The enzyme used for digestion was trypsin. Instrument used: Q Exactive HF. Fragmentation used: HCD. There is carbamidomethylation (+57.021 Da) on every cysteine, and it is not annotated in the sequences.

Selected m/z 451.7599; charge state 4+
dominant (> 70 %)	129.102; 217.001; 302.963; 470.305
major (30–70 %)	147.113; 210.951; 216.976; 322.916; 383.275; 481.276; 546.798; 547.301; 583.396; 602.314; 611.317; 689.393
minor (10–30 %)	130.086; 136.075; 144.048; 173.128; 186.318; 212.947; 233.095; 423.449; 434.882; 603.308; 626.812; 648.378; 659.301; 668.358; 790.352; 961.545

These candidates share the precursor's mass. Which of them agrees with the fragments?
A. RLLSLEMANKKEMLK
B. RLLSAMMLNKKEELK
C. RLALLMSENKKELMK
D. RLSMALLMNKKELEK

Candidate A. Ion matches (b and y): 9 for A, 3 for B, 2 for C and 1 for D.

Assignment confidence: 0.99
Fragment assignments:
147.113 → y1
648.378 → y5
961.545 → y8
481.276 → y8^2
546.798 → y9^2
611.317 → y10^2
383.275 → b3
470.305 → b4
583.396 → b5
129.102 → y1-H2O
130.086 → y1-NH3
602.314 → y10-H2O^2